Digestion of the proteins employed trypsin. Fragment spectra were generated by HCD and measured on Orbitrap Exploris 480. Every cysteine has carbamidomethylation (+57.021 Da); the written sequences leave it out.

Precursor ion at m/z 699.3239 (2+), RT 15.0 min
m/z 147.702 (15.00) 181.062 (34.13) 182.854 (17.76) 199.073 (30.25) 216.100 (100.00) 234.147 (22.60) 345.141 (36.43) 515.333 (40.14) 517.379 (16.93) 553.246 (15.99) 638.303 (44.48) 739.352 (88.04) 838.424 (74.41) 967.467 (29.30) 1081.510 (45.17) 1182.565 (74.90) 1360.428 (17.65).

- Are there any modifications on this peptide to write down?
  No.

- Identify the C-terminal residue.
  K, that is, lysine.

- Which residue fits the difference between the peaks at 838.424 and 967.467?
  Measured gap 129.043 versus residue mass 129.043: a match to glutamate (E).

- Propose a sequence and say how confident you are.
  SQTNEVTSSTESK 99%

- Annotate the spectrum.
  216.100 b2+, 739.352 y7+, 1182.565 y11+, 838.424 y8+, 1081.510 y10+, 638.303 y6+, 345.141 internal TNE, 199.073 b2-NH3+, 967.467 y9+, 234.147 y2+

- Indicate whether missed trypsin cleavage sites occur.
  No missed sites.